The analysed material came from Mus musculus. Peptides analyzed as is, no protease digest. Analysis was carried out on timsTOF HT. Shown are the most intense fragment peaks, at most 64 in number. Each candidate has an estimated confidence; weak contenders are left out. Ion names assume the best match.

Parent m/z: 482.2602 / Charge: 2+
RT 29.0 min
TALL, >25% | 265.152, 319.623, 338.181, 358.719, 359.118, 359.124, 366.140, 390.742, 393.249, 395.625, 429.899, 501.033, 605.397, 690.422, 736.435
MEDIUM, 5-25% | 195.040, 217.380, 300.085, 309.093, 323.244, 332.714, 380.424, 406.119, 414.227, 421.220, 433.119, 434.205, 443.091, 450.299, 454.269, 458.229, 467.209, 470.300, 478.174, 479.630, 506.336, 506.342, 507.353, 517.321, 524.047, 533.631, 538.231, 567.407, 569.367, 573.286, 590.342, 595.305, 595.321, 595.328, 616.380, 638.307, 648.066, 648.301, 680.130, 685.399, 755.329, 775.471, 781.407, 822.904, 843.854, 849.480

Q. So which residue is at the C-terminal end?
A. F, that is, phenylalanine.

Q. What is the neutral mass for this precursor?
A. 962.506 Da. Working: subtract the proton mass 1.00728 from the m/z, then multiply by 2.

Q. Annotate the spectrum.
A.
mz,ion
265.152,y2 +VF
393.249,y3 +K
506.336,y4 +I
605.397,y5 +V
849.480,y7 +DE
359.118,b3 +NDE
358.719,y6-H2O(2+)
781.407,b7-NH3

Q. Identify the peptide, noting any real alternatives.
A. NDEVIKVF 95%

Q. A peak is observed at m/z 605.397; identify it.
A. The peak at m/z 605.397 comes from y5, that is, the last 5 residues (VIKVF), charge 1+.

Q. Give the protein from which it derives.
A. Cofilin-2 (Cfl2, P45591), residues 8 to 15.

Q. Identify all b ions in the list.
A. b3.

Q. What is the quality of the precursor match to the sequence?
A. A theoretical m/z of 482.2609 puts the error at -1.5 ppm.